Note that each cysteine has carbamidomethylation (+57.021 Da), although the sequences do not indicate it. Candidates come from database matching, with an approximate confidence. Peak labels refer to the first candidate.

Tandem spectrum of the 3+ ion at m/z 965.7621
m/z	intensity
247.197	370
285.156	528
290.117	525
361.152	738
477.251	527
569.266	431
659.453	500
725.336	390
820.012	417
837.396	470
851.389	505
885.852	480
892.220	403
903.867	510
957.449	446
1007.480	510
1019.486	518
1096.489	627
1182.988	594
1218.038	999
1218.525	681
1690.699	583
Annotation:
m/z 477.25: y4
m/z 851.39: y8
m/z 1007.48: y10 +GV
m/z 903.87: y17++
m/z 1218.53: y23++
m/z 290.12: b3 +TGM
m/z 361.15: b4 +A
Best hit: TGMAVAATLCIN(deam)DEGDMHGVSTADCAVK
Confidence: 0.55
Close rivals: TGMAVAATLCINDEGDMHGVSTADCAVK isolated at M+1 (confidence 0.25); none of these (confidence 0.20)
Neutral mass: 2894.264 Da

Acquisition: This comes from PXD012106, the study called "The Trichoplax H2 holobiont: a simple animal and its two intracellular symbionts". This one is from Trichoplax sp. H2. Sample details: material: whole animals. Digestion enzyme: trypsin. Recorded with HCD fragmentation (instrument: Q Exactive).